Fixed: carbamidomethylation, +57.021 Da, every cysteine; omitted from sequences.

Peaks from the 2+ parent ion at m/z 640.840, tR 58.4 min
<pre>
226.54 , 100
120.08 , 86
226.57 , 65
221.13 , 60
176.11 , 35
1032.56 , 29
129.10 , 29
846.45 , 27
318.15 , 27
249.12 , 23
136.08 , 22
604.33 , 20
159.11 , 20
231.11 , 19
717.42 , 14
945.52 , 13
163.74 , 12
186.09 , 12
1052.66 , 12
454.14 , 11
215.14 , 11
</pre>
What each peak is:
604.33: y6
717.42: y7
846.45: y8
945.52: y9
1032.56: y10
249.12: b2
129.10: y1-H2O
231.11: b2-H2O
318.15: b3-H2O
221.13: a2
215.14: int TL
120.08: F immonium
Assignment: FTSVEIDATLGK [0.90]
Calculated monoisotopic mass: 1279.6660 Da; Intensity explained: 55%; Backbone bonds with an ion: 5 of 11; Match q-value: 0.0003; Order not fixed by the main ion series: F1-T2, D7-K12

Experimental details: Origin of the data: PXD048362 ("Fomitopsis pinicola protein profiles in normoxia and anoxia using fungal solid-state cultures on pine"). Taxon: Fomitopsis pinicola. Digestion enzyme: trypsin. Acquired on Orbitrap Exploris 480.